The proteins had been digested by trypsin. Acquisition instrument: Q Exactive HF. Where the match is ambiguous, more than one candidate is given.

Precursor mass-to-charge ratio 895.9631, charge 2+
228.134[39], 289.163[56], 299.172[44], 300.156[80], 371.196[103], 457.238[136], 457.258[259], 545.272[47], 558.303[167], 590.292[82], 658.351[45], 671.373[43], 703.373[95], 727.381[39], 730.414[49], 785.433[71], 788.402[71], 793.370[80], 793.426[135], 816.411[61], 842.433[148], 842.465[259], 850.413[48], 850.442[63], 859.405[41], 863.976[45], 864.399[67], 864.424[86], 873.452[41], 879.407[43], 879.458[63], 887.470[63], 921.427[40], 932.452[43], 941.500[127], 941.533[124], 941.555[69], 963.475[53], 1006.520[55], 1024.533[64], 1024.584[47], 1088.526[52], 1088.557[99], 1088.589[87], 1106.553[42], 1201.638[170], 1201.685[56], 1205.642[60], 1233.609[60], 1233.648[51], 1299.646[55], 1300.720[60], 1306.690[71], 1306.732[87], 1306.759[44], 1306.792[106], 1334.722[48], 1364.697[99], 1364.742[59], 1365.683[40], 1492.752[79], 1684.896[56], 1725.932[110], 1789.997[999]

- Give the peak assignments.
    289.163 y3
  457.258 y5
  558.303 y6
  671.373 y7
  785.433 y8
  842.433 y9
  941.533 y10
  1088.557 y11
  1201.638 y12
  1364.697 y13
  1492.752 y14
  228.134 b3
  299.172 b4
  590.292 b6
  703.373 b7
  850.413 b8
  1006.520 b10
  1233.648 b12
  932.452 b9-NH3
  1205.642 a12

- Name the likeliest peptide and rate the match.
  AVGAQYLM(ox)VGNITPAGGR
Match probability: 99%

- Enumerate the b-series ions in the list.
  b3, b4, b6, b7, b8, b10 and b12.

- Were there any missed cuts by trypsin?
  Missed sites: 0.

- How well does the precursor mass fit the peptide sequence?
  Since the calculated m/z is 895.9645, the error works out to -1.6 ppm.

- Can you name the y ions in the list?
  y3, y5, y6, y7, y8, y9, y10, y11, y12, y13 and y14.